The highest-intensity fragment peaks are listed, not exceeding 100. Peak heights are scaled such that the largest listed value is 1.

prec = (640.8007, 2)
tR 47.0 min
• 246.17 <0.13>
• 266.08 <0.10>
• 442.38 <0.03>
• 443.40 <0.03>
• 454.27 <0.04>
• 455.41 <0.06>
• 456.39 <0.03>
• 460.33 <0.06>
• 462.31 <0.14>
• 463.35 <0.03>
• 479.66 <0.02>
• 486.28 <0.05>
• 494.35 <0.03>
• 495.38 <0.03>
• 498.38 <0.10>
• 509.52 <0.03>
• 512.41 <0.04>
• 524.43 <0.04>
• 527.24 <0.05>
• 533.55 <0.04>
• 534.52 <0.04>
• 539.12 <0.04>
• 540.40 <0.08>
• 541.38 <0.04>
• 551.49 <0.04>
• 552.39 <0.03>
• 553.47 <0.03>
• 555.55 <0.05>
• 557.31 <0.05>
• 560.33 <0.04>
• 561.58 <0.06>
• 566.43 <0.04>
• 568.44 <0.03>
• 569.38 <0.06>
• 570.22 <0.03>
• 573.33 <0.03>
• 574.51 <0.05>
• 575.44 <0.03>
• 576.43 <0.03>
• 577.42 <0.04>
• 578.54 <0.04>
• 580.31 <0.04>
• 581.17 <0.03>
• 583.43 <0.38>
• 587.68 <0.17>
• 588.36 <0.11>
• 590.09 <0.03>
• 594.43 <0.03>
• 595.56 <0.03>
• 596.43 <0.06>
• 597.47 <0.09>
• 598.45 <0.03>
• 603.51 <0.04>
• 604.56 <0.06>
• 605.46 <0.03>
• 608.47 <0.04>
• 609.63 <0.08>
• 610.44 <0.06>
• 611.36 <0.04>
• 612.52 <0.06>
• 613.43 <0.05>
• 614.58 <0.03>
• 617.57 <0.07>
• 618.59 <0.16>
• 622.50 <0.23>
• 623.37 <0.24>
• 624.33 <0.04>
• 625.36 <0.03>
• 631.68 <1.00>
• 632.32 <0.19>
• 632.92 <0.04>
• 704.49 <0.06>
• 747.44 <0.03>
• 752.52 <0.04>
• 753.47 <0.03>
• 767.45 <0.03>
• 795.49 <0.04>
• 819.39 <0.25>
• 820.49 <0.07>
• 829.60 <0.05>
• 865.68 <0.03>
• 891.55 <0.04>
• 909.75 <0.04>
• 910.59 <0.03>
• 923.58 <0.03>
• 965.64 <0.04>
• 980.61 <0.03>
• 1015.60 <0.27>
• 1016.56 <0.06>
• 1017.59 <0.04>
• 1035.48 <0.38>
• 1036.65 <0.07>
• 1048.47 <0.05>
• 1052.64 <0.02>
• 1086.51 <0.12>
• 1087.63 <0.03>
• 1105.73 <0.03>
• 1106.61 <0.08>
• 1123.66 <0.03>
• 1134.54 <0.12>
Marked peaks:
m/z 631.68: prec-18(2+)
m/z 1035.48: b9
m/z 1015.60: y9
m/z 819.39: b7
m/z 462.31: y4
m/z 246.17: y2
m/z 1086.51: y10
m/z 1134.54: b10
m/z 266.08: b2
m/z 1036.65: b9+i
m/z 820.49: b7+i
m/z 1016.56: y9+i
m/z 486.28: b4
m/z 557.31: b5
m/z 577.42: y5
m/z 795.49: y7
m/z 560.33: y5-17
m/z 1087.63: y10+i
m/z 463.35: y4+i
Suggested sequence: [+57.0215]-HAGYAFDTDVK (75%); H[+57.0215]AGYAFDTDVK (15%)
These differ only in where the modification sits.
Protein: CTP synthase (pyrG, P13242) | Position in protein: 315-325

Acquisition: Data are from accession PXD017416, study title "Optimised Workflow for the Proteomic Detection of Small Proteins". Sample origin: Bacillus subtilis subsp. subtilis str. 168. The protease used was trypsin. Fragmentation method: CID. Fragment tolerance: 0.5 m/z.